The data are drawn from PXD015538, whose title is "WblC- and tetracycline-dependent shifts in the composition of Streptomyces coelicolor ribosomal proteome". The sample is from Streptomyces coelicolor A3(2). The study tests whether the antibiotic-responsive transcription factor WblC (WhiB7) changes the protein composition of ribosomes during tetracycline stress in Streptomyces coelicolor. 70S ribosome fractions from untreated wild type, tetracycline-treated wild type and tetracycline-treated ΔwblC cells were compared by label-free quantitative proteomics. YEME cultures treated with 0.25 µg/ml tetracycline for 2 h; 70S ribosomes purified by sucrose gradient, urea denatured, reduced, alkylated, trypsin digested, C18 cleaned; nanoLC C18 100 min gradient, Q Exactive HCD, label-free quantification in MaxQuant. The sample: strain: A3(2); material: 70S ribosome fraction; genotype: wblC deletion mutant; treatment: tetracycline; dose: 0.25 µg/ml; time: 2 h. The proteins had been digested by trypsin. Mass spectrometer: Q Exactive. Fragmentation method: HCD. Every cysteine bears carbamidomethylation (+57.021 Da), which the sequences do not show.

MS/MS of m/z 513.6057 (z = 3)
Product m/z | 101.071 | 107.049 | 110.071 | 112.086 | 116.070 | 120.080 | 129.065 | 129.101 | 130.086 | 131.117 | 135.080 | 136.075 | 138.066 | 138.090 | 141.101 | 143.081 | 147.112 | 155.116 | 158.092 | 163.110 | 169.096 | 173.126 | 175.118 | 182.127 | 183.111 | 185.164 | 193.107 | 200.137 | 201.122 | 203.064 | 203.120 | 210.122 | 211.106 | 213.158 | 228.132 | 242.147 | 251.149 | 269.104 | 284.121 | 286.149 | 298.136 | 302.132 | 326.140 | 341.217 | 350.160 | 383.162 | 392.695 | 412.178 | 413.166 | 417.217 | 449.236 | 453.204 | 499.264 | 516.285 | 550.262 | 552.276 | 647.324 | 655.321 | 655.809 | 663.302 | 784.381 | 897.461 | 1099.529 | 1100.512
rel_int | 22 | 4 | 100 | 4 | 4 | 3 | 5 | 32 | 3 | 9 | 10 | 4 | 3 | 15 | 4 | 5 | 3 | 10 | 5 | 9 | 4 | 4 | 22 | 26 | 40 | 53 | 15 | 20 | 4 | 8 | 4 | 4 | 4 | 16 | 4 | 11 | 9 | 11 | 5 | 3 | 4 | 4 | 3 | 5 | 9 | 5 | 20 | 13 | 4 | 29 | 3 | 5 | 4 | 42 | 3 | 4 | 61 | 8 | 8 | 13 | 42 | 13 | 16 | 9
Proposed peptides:
1) VLQVSDIHMVGGQR (99%)
Theoretical neutral mass: 1537.8035 Da
Mass error: -5.3 ppm
Bonds covered: 9 of 13
Measured neutral mass: 1537.795 Da
Residues the ladder does not order: V1-L2, S5-D6, G11-Q13
Explained peaks: 175.12 y1+; 417.22 y4+; 516.29 y5+; 647.32 y6+; 784.38 y7+; 392.70 y7++; 897.46 y8+; 449.24 y8++; 1099.53 y10+; 550.26 y10++; 213.16 b2+; 341.22 b3+; 158.09 y1-NH3+; 286.15 y2-NH3+; 499.26 y5-NH3+; 185.16 a2+; 200.14 QV-CO internal; 203.06 SD internal; 228.13 QV internal; 242.15 LQ internal; 251.15 IH internal; 269.10 HM internal; 284.12 VSD-H2O internal; 302.13 VSD internal; 453.20 SDIH internal; 101.07 immonium Q; 110.07 immonium H; 112.09 immonium R-NH3